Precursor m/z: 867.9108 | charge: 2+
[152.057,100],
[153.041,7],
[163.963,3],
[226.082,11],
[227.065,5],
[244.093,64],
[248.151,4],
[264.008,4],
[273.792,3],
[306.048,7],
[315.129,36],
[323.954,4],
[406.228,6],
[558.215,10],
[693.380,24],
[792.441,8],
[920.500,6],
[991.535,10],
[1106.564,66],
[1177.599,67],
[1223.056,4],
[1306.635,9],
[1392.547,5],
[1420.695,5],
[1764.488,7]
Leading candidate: DQANEAN[+0.9840]AQVSSLTSAK
Reliability: 99%
Also possible: none
Modifications: deamidation on N7
Molecular formula: C69H115N21O31
Intensity explained: 69%
Protein: Myosin-4 (unc-54, P02566)
Residues: 1720-1736
Organism: Caenorhabditis elegans
Fragment matches:
y4: 406.228
y7: 693.380
y8: 792.441
y9: 920.500
y10: 991.535
y11: 1106.564
y12: 1177.599
y13: 1306.635
y14: 1420.695
b2: 244.093
b3: 315.129
b5: 558.215
b2-H2O: 226.082
b2-NH3: 227.065

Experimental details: The material is from Caenorhabditis elegans. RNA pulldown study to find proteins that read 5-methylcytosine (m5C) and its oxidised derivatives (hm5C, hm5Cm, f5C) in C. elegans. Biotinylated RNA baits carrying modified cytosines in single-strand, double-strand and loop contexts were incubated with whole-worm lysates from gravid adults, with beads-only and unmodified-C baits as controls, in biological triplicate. Protein digestion was performed with trypsin. Instrument = Q Exactive. The software merged each recognised isotope cluster into one peak at charge 1.